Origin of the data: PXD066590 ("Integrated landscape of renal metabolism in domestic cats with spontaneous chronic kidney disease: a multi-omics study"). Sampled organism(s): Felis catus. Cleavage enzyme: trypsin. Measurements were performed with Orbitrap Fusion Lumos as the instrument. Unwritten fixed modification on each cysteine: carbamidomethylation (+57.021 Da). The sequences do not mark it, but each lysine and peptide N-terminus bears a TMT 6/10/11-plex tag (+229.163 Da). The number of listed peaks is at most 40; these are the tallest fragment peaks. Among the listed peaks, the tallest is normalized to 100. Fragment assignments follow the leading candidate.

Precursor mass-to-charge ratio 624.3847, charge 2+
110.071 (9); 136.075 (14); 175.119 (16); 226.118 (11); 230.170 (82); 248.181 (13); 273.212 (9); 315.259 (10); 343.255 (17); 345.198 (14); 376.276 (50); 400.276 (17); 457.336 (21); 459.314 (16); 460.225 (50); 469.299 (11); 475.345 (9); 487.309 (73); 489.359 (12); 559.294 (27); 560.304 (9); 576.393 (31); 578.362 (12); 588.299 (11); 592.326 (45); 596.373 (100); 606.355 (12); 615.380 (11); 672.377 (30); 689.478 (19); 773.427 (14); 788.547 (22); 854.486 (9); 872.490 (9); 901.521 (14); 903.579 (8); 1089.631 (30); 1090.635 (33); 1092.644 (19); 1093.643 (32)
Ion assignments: y1 = 376.276; y2 = 475.345; y3 = 576.393; y4 = 689.478; y5 = 788.547; y6 = 903.579; b1 = 345.198; b2 = 460.225; b3 = 559.294; b4 = 672.377; b5 = 773.427; b6 = 872.490; y2-18 = 457.336; b6-18 = 854.486; p-18^2 = 615.380; cleaved tag = 230.170
Match: DDVITVK, near certain
Formula: C50[13C]8H100N10[15N]2O17
Theoretical neutral mass: 1246.7538 Da
Matched intensity: 43%
Bonds covered: 6 of 6
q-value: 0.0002
Protein match: Dihydrolipoyllysine-residue succinyltransferase component of 2-oxoglutarate dehydrogenase complex, mitochondrial (DLST, A0ABI8ACZ6)
Residues: 73-79
Observed mass: 1246.755 Da